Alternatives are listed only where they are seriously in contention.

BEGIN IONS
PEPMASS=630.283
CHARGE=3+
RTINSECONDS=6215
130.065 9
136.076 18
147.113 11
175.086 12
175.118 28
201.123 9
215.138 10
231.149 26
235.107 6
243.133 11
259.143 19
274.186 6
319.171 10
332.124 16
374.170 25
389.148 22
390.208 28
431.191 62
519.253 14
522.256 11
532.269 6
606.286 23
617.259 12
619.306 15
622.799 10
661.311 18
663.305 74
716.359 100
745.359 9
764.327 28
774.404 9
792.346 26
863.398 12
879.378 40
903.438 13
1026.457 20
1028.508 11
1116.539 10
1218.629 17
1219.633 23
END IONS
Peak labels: y1 = 175.118 | y3 = 319.171 | y4 = 390.208 | y5 = 519.253 | y6 = 606.286 | y7 = 663.305 | y8 = 792.346 | y9 = 879.378 | y10 = 1026.457 | b3 = 389.148 | b5 = 617.259 | b6 = 764.327 | b7 = 863.398 | y9-H2O^2+ = 431.191 | internal FS = 235.107
Peptide call: VC[Carbamidomethyl]EVEFVFSEGSEASGR, probability 0.99
Mods: carbamidomethylation on C2
Chemical formula: C80H121N21O30S
Calculated monoisotopic mass: 1887.8309 Da
Share of listed intensity explained: 49%
Bonds covered: 12 of 16
Precursor neutral mass: 1887.827 Da

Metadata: The sample was obtained from Homo sapiens. Conditions of this sample: strain: K562; treatment: none (nuclear proteome); extract: nuclear extract, FASP digest; method: label-free, SAX fractionation; fraction: SAX pH 3. The sample was digested using trypsin. Fragmentation type: HCD.